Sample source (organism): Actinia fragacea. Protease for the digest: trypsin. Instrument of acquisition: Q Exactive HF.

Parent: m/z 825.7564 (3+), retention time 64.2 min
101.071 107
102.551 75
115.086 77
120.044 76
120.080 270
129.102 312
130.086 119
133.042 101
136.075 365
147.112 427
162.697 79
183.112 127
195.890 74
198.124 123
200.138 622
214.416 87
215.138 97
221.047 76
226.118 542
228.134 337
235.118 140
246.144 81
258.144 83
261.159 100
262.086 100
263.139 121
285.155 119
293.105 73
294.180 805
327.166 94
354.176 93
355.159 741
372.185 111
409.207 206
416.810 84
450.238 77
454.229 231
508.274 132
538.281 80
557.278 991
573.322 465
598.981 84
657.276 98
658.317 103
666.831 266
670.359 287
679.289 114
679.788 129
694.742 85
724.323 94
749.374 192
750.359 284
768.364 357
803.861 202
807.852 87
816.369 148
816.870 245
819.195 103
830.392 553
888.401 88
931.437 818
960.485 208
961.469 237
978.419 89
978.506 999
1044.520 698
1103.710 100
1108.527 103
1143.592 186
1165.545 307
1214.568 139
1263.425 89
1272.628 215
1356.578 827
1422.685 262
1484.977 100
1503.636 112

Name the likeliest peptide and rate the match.
* HPLSTMTPLPQEVLTC(cam)LPNGNR, 99%

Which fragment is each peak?
101.071 (immonium Q); 133.042 (immonium C(cam)); 235.118 (b2); 327.166 (y6-NH3++); 355.159 (internal-PQE); 454.229 (internal-PQEV); 538.281 (b10++); 557.278 (y5); 658.317 (b12-NH3++); 666.831 (b12++); 670.359 (y6); 749.374 (y13++); 750.359 (b7-H2O); 768.364 (b7); 830.392 (y7); 931.437 (y8); 960.485 (b9-H2O); 978.506 (b9); 1044.520 (y9); 1143.592 (y10); 1272.628 (y11)

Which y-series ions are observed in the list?
y5, y6, y7, y8, y9, y10, y11 and y13.

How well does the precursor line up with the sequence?
The error is +2.6 ppm, given a calculated m/z of 825.7543.

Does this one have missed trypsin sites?
No.